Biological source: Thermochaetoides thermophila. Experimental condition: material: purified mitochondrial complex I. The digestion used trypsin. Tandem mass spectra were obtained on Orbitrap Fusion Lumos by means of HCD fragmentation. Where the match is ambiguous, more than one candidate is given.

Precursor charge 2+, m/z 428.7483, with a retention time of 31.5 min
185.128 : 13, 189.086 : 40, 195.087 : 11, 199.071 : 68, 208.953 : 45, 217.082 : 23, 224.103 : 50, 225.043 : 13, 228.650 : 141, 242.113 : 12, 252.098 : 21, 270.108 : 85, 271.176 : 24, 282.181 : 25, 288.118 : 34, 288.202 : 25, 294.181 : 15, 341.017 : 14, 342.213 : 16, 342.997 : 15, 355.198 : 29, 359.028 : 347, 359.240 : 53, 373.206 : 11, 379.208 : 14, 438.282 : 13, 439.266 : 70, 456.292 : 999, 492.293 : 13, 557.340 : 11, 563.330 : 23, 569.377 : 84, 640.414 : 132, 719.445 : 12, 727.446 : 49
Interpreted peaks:
288.202  y2
359.240  y3
456.292  y4
228.650  y4(2+)
569.377  y5
640.414  y6
727.446  y7
217.082  b2
288.118  b3
271.176  y2-17
342.213  y3-17
438.282  y4-18
439.266  y4-17
199.071  b2-18
270.108  b3-18
189.086  a2
185.128  internal-AL
282.181  internal-ALP
Candidates:
1) ESALPAIR [confident]
Mods: none | Elemental formula: C37H65N11O12 | Calculated monoisotopic mass: 855.4814 Da | Intensity explained: 74% | Bonds covered: 6 of 7 | Protein match: Vacuolar ATP synthase subunit e-like protein (CTHT_0012830, G0S198) | Position in protein: 209-216 | Species: Chaetomium thermophilum | Residues the ladder does not order: I7-R8